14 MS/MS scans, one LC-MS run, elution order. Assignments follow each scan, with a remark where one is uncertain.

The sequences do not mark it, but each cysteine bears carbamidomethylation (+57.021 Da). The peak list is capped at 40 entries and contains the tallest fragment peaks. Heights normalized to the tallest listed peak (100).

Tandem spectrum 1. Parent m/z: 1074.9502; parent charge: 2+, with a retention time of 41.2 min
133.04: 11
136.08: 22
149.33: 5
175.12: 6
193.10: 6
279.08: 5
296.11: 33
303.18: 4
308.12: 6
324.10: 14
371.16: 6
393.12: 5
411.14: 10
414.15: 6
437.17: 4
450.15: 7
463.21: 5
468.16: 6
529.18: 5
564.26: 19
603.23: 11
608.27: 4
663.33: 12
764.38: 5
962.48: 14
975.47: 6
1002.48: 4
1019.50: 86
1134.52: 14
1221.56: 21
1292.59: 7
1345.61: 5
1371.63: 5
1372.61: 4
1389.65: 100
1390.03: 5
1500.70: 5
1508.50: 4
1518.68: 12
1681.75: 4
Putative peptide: CYSGYEPASDGPTTVTCQR, probability 0.99
Mass error: -1.4 ppm; Precursor neutral mass: 2147.886 Da
Fragment annotation:
| m/z | ion |
|---|---|
| 133.04 | a_1+ |
| 136.08 | Y immonium |
| 175.12 | y_1+ |
| 296.11 | a_2+ |
| 303.18 | y_2+ |
| 308.12 | internal YSG |
| 324.10 | b_2+ |
| 371.16 | internal PASD |
| 393.12 | b_3-H2O+ |
| 411.14 | b_3+ |
| 437.17 | internal SGYE |
| 450.15 | b_4-H2O+ |
| 463.21 | y_3+ |
| 468.16 | b_4+ |
| 564.26 | y_4+ |
| 663.33 | y_5+ |
| 764.38 | y_6+ |
| 962.48 | y_8+ |
| 1019.50 | y_9+ |
| 1134.52 | y_10+ |
| 1221.56 | y_11+ |
| 1292.59 | y_12+ |
| 1371.63 | y_13-H2O+ |
| 1372.61 | y_13-NH3+ |
| 1389.65 | y_13+ |
| 1518.68 | y_14+ |
| 1681.75 | y_15+ |

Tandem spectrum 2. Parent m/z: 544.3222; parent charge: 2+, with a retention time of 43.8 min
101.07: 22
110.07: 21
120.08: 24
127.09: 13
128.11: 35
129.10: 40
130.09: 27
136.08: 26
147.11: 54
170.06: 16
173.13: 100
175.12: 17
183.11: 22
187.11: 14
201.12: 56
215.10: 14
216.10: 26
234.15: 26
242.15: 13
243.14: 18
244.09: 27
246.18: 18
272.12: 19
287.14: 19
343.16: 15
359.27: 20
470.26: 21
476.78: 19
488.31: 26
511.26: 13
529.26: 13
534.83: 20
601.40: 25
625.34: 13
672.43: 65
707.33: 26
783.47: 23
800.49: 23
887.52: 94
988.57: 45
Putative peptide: VTSQALELVK, probability 0.99
Mass error: +1.3 ppm; Precursor neutral mass: 1086.630 Da
Fragment annotation:
| m/z | ion |
|---|---|
| 101.07 | Q immonium |
| 129.10 | y_1-H2O+ |
| 130.09 | y_1-NH3+ |
| 147.11 | y_1+ |
| 173.13 | a_2+ |
| 183.11 | b_2-H2O+ |
| 201.12 | b_2+ |
| 216.10 | internal SQ |
| 243.14 | internal LE |
| 246.18 | y_2+ |
| 287.14 | internal SQA |
| 359.27 | y_3+ |
| 488.31 | y_4+ |
| 601.40 | y_5+ |
| 672.43 | y_6+ |
| 783.47 | y_7-NH3+ |
| 800.49 | y_7+ |
| 887.52 | y_8+ |
| 988.57 | y_9+ |

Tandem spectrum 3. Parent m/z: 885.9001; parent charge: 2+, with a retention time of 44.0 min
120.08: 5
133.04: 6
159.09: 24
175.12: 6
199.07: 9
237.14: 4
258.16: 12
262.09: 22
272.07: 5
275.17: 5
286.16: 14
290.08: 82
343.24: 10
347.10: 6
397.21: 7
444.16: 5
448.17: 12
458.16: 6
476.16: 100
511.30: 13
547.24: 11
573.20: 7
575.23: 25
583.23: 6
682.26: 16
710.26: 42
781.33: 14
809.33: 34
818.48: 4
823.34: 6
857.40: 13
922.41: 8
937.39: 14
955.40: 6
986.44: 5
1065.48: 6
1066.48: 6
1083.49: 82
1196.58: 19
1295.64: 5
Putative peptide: CEWVIPEGCEHVQK, probability 0.99
Mass error: -0.5 ppm; Precursor neutral mass: 1769.786 Da
Fragment annotation:
| m/z | ion |
|---|---|
| 133.04 | a_1+ |
| 159.09 | W immonium |
| 237.14 | internal HV |
| 258.16 | internal WV-CO |
| 262.09 | a_2+ |
| 272.07 | b_2-H2O+ |
| 275.17 | y_2+ |
| 286.16 | internal WV |
| 290.08 | b_2+ |
| 347.10 | internal EGC |
| 397.21 | internal IPEG |
| 444.16 | internal PEGC |
| 448.17 | a_3+ |
| 458.16 | b_3-H2O+ |
| 476.16 | b_3+ |
| 511.30 | y_4+ |
| 547.24 | a_4+ |
| 573.20 | internal PEGCE |
| 575.23 | b_4+ |
| 710.26 | internal PEGCEH |
| 857.40 | y_7+ |
| 986.44 | y_8+ |
| 1065.48 | y_9-H2O+ |
| 1066.48 | y_9-H2O+ 13C |
| 1083.49 | y_9+ |
| 1196.58 | y_10+ |
| 1295.64 | y_11+ |

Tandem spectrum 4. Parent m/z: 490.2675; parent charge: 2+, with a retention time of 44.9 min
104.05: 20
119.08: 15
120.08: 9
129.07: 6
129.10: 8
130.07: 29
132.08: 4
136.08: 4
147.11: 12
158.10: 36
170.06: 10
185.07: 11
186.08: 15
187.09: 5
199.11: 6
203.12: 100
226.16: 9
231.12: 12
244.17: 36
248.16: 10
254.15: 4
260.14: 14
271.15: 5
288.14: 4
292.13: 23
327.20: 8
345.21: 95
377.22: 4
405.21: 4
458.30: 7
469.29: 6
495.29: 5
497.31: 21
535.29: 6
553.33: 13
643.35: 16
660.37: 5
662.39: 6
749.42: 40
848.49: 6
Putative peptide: MVSGFIPTK, probability 0.99
Mass error: -0.4 ppm; Precursor neutral mass: 978.520 Da
Fragment annotation:
| m/z | ion |
|---|---|
| 104.05 | M immonium |
| 120.08 | F immonium |
| 129.10 | y_1-H2O+ |
| 147.11 | y_1+ |
| 199.11 | internal PT |
| 203.12 | a_2+ |
| 231.12 | b_2+ |
| 248.16 | y_2+ |
| 292.13 | internal SGF |
| 327.20 | y_3-H2O+ |
| 345.21 | y_3+ |
| 405.21 | internal SGFI |
| 458.30 | y_4+ |
| 662.39 | y_6+ |
| 749.42 | y_7+ |
| 848.49 | y_8+ |

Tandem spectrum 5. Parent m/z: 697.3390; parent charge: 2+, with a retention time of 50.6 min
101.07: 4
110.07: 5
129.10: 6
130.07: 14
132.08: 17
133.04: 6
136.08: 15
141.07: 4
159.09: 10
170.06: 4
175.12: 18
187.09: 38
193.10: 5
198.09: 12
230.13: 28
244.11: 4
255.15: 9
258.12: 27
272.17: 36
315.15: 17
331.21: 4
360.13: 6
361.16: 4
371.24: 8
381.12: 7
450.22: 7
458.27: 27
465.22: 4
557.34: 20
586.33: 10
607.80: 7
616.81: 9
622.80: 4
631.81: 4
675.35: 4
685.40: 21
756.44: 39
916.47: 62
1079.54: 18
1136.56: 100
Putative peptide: AWGYCAQVSVPR, probability 0.99
Mass error: +1.9 ppm; Precursor neutral mass: 1392.663 Da
Fragment annotation:
| m/z | ion |
|---|---|
| 101.07 | Q immonium |
| 133.04 | C(cam) immonium |
| 136.08 | Y immonium |
| 159.09 | W immonium |
| 175.12 | y_1+ |
| 230.13 | a_2+ |
| 244.11 | internal WG |
| 255.15 | y_2-NH3+ |
| 258.12 | b_2+ |
| 272.17 | y_2+ |
| 315.15 | b_3+ |
| 360.13 | internal CAQ |
| 371.24 | y_3+ |
| 381.12 | internal GYC |
| 458.27 | y_4+ |
| 557.34 | y_5+ |
| 685.40 | y_6+ |
| 756.44 | y_7+ |
| 916.47 | y_8+ |
| 1079.54 | y_9+ |
| 1136.56 | y_10+ |

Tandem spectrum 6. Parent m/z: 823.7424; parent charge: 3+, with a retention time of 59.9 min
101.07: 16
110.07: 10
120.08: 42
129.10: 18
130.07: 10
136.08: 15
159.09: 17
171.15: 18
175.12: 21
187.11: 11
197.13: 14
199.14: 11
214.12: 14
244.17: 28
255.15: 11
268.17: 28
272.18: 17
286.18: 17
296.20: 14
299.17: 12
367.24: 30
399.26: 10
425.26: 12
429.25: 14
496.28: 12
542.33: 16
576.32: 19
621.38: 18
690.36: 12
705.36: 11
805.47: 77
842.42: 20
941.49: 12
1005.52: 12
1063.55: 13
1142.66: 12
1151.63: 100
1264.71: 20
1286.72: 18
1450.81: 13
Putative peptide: WLLM[+15.9949]QQQADGSFQDPSPVLHR, probability 0.50 or W[+15.9949]LLMQQQADGSFQDPSPVLHR, probability 0.10
Localization is not certain.
Precursor neutral mass: 2468.205 Da
Fragment annotation for the first candidate:
| m/z | ion |
|---|---|
| 101.07 | Q immonium |
| 110.07 | H immonium |
| 120.08 | F immonium |
| 159.09 | W immonium |
| 175.12 | y_1+ |
| 272.18 | a_2+ |
| 425.26 | y_3+ |
| 621.38 | y_5+ |
| 805.47 | y_7+ |

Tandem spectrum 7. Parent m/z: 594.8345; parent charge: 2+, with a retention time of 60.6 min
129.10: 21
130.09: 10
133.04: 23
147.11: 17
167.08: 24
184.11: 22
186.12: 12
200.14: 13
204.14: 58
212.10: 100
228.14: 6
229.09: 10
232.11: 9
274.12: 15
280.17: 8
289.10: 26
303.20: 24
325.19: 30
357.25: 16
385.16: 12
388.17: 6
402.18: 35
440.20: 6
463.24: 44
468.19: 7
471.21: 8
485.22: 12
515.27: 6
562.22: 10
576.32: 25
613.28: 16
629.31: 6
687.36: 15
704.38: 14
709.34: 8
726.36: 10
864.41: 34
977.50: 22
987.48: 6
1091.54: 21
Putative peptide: NNLELFTPLK, probability 0.90
Mass error: -0.5 ppm; Precursor neutral mass: 1187.654 Da
Fragment annotation:
| m/z | ion |
|---|---|
| 129.10 | y_1-H2O+ |
| 130.09 | y_1-NH3+ |
| 147.11 | y_1+ |
| 229.09 | b_2+ |
| 357.25 | y_3+ |

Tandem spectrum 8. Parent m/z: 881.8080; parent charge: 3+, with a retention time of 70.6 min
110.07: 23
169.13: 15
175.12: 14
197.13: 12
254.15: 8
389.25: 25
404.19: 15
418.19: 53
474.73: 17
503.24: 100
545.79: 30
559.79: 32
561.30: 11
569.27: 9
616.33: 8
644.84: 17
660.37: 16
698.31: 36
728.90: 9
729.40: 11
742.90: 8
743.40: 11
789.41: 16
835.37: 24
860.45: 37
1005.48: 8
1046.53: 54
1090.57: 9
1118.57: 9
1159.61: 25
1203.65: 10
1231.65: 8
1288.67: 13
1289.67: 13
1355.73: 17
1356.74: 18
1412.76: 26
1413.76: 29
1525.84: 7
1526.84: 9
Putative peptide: RGPEEEHLGLLGPVIWAEVGDTIR, probability 0.90
Mass error: +7.8 ppm; Precursor neutral mass: 2642.402 Da
Fragment annotation:
| m/z | ion |
|---|---|
| 110.07 | H immonium |
| 169.13 | internal PV-CO |
| 175.12 | y_1+ |
| 197.13 | internal PV |
| 254.15 | internal GPV |
| 389.25 | y_3+ |
| 418.19 | b_7++ |
| 474.73 | b_8++ |
| 503.24 | b_9++ |
| 559.79 | b_10++ |
| 561.30 | y_5+ |
| 569.27 | b_5+ |
| 616.33 | b_11++ |
| 644.84 | b_12++ |
| 660.37 | y_6+ |
| 698.31 | b_6+ |
| 742.90 | b_14++ |
| 743.40 | b_14++ 13C |
| 789.41 | y_7+ |
| 835.37 | b_7+ |
| 860.45 | y_8+ |
| 1005.48 | b_9+ |
| 1046.53 | y_9+ |
| 1090.57 | a_10+ |
| 1118.57 | b_10+ |
| 1159.61 | y_10+ |
| 1203.65 | a_11+ |
| 1231.65 | b_11+ |
| 1288.67 | b_12+ |
| 1289.67 | b_12+ 13C |
| 1355.73 | y_12+ |
| 1356.74 | y_12+ 13C |
| 1412.76 | y_13+ |
| 1413.76 | y_13+ 13C |
| 1525.84 | y_14+ |
| 1526.84 | y_14+ 13C |

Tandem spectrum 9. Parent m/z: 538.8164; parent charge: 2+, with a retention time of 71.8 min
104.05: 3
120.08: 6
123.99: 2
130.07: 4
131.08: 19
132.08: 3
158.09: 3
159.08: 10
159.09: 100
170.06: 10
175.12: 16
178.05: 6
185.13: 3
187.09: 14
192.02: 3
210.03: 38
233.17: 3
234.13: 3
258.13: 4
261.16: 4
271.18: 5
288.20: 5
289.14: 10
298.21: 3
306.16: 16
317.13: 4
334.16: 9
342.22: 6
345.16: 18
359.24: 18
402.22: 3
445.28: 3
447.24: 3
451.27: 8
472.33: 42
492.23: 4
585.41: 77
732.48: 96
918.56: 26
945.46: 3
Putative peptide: SAWFLIALR, probability 0.99
Mass error: +0.4 ppm; Precursor neutral mass: 1075.618 Da
Fragment annotation:
| m/z | ion |
|---|---|
| 120.08 | F immonium |
| 131.08 | a_2+ |
| 158.09 | y_1-NH3+ |
| 159.08 | b_2+ |
| 159.09 | W immonium |
| 175.12 | y_1+ |
| 185.13 | internal IA |
| 233.17 | internal FL-CO |
| 258.13 | internal AW |
| 261.16 | internal FL |
| 271.18 | y_2-NH3+ |
| 288.20 | y_2+ |
| 298.21 | internal LIA |
| 306.16 | internal WF-CO |
| 334.16 | internal WF |
| 342.22 | y_3-NH3+ |
| 345.16 | b_3+ |
| 359.24 | y_3+ |
| 445.28 | internal FLIA |
| 447.24 | internal WFL |
| 451.27 | y_7-NH3++ |
| 472.33 | y_4+ |
| 492.23 | b_4+ |
| 585.41 | y_5+ |
| 732.48 | y_6+ |
| 918.56 | y_7+ |

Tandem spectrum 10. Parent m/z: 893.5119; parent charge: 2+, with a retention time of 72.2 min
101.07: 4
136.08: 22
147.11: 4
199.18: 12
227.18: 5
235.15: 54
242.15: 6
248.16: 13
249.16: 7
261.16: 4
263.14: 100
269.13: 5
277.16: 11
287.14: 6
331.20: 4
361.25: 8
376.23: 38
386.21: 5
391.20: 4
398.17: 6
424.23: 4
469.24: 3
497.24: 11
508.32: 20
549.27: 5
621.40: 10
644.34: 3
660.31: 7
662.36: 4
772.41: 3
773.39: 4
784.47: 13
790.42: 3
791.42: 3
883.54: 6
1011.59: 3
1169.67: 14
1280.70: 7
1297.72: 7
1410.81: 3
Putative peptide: VYLIQGTQVYIFLTK, probability 0.99
Mass error: +0.9 ppm; Precursor neutral mass: 1785.009 Da
Fragment annotation:
| m/z | ion |
|---|---|
| 101.07 | Q immonium |
| 136.08 | Y immonium |
| 147.11 | y_1+ |
| 199.18 | internal LI-CO |
| 227.18 | internal LI |
| 235.15 | a_2+ |
| 242.15 | internal IQ |
| 248.16 | y_2+ |
| 249.16 | internal YL-CO |
| 261.16 | internal IF |
| 263.14 | b_2+ |
| 269.13 | internal QGT-H2O |
| 277.16 | internal YL |
| 287.14 | internal QGT |
| 361.25 | y_3+ |
| 376.23 | b_3+ |
| 386.21 | internal GTQV |
| 391.20 | internal QVY |
| 424.23 | internal YIF |
| 508.32 | y_4+ |
| 621.40 | y_5+ |
| 784.47 | y_6+ |
| 883.54 | y_7+ |
| 1011.59 | y_8+ |
| 1169.67 | y_10+ |
| 1280.70 | y_11-NH3+ |
| 1297.72 | y_11+ |
| 1410.81 | y_12+ |

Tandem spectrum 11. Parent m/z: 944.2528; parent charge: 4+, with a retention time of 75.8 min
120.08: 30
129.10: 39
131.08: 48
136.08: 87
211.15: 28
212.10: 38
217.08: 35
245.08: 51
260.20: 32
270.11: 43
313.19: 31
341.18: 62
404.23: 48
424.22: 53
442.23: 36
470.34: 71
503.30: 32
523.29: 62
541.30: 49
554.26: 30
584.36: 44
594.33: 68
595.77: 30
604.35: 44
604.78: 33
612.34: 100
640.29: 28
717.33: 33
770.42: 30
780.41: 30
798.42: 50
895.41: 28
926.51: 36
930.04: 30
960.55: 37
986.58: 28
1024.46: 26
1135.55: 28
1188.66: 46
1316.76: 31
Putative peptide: SAPNSGTAHMVETTAYALLTTLNLKDINYVNPIIK, probability 0.60
Precursor neutral mass: 3772.982 Da
Fragment annotation:
| m/z | ion |
|---|---|
| 129.10 | y_1-H2O+ |
| 131.08 | a_2+ |
| 136.08 | Y immonium |
| 260.20 | y_2+ |
| 470.34 | y_4+ |
| 930.04 | y_16++ |
| 960.55 | y_8+ |
| 986.58 | y_17++ |
| 1188.66 | y_10+ |
| 1316.76 | y_11+ |

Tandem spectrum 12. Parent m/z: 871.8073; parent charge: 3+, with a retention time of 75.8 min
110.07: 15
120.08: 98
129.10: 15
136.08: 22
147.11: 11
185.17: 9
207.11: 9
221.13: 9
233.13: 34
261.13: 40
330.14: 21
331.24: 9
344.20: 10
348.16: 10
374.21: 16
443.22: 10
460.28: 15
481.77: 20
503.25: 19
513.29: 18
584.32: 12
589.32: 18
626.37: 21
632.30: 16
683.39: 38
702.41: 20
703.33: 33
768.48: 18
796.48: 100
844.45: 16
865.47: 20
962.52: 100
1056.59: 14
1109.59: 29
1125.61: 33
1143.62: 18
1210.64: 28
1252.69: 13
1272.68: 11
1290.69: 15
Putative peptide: LVYHLGLPYSFLTFPYIEEAIK, probability 0.99
Mass error: +2.7 ppm; Precursor neutral mass: 2612.400 Da
Fragment annotation:
| m/z | ion |
|---|---|
| 110.07 | H immonium |
| 120.08 | F immonium |
| 129.10 | y_1-H2O+ |
| 136.08 | Y immonium |
| 147.11 | y_1+ |
| 185.17 | a_2+ |
| 233.13 | internal PY-CO |
| 261.13 | internal PY |
| 330.14 | internal PYS-H2O |
| 331.24 | y_3+ |
| 348.16 | internal PYS |
| 374.21 | internal LPY |
| 443.22 | internal IEEA |
| 460.28 | y_4+ |
| 481.77 | y_8++ |
| 503.25 | internal PYIE |
| 513.29 | b_4+ |
| 589.32 | y_5+ |
| 626.37 | b_5+ |
| 632.30 | internal PYIEE |
| 683.39 | b_6+ |
| 702.41 | y_6+ |
| 703.33 | internal PYIEEA |
| 768.48 | a_7+ |
| 796.48 | b_7+ |
| 865.47 | y_7+ |
| 962.52 | y_8+ |
| 1056.59 | b_9+ |
| 1109.59 | y_9+ |
| 1125.61 | b_10-H2O+ |
| 1143.62 | b_10+ |
| 1210.64 | y_10+ |
| 1272.68 | b_11-H2O+ |
| 1290.69 | b_11+ |

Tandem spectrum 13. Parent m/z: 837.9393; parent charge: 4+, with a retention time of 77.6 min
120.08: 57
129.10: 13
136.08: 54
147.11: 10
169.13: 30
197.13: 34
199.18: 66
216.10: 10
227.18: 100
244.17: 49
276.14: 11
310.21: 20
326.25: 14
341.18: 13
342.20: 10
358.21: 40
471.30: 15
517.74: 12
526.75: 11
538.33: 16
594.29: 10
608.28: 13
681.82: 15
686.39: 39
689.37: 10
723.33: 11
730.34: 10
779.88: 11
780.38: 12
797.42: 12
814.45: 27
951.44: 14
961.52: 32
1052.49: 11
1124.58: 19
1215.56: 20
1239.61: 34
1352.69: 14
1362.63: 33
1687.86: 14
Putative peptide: LLVPQCSHLLDTYFPVLIDYFQSQINPK, probability 0.99
Mass error: +0.5 ppm; Precursor neutral mass: 3347.728 Da
Fragment annotation:
| m/z | ion |
|---|---|
| 120.08 | F immonium |
| 129.10 | y_1-H2O+ |
| 136.08 | Y immonium |
| 147.11 | y_1+ |
| 169.13 | internal VP-CO |
| 197.13 | internal VP |
| 199.18 | a_2+ |
| 216.10 | internal QS |
| 227.18 | b_2+ |
| 244.17 | y_2+ |
| 276.14 | internal FQ |
| 310.21 | internal LVP |
| 326.25 | b_3+ |
| 341.18 | y_3-NH3+ |
| 342.20 | internal LLD |
| 358.21 | y_3+ |
| 471.30 | y_4+ |
| 538.33 | internal PVLID |
| 686.39 | y_6+ |
| 689.37 | b_12++ |
| 723.33 | internal PQCSHL |
| 797.42 | y_7-NH3+ |
| 814.45 | y_7+ |
| 961.52 | y_8+ |
| 1124.58 | y_9+ |
| 1239.61 | y_10+ |
| 1352.69 | y_11+ |
| 1687.86 | b_14+ |

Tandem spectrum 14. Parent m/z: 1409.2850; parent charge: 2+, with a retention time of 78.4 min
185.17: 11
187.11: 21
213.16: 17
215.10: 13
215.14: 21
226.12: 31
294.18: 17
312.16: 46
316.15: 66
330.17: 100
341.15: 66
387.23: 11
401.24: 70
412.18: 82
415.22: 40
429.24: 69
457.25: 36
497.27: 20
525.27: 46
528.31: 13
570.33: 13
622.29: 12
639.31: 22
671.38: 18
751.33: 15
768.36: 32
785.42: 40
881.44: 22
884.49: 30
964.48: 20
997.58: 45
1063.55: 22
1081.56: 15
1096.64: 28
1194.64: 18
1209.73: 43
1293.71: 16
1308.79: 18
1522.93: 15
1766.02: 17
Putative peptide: ITDVVPQDAINELTVLVLVNTIYFK, probability 0.99
Mass error: -0.7 ppm; Precursor neutral mass: 2816.555 Da
Fragment annotation:
| m/z | ion |
|---|---|
| 185.17 | internal VL-CO |
| 187.11 | internal DV-CO |
| 213.16 | internal VL |
| 215.10 | internal DV |
| 215.14 | b_2+ |
| 226.12 | internal PQ |
| 294.18 | y_2+ |
| 312.16 | b_3-H2O+ |
| 316.15 | internal TDV |
| 330.17 | b_3+ |
| 341.15 | internal PQD |
| 401.24 | a_4+ |
| 412.18 | internal PQDA |
| 415.22 | internal TDVV |
| 429.24 | b_4+ |
| 457.25 | y_3+ |
| 525.27 | internal TIYF |
| 528.31 | b_5+ |
| 570.33 | y_4+ |
| 639.31 | internal PQDAIN |
| 671.38 | y_5+ |
| 785.42 | y_6+ |
| 884.49 | y_7+ |
| 997.58 | y_8+ |
| 1096.64 | y_9+ |
| 1209.73 | y_10+ |
| 1293.71 | y_23-NH3++ |
| 1308.79 | y_11+ |
| 1522.93 | y_13+ |
| 1766.02 | y_15+ |

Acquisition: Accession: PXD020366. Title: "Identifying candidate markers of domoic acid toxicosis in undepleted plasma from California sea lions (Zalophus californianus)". The sample was taken from Zalophus californianus. Experimental condition: material: plasma, undepleted. Digestion was done with trypsin. The measurements were made on Orbitrap Fusion Lumos.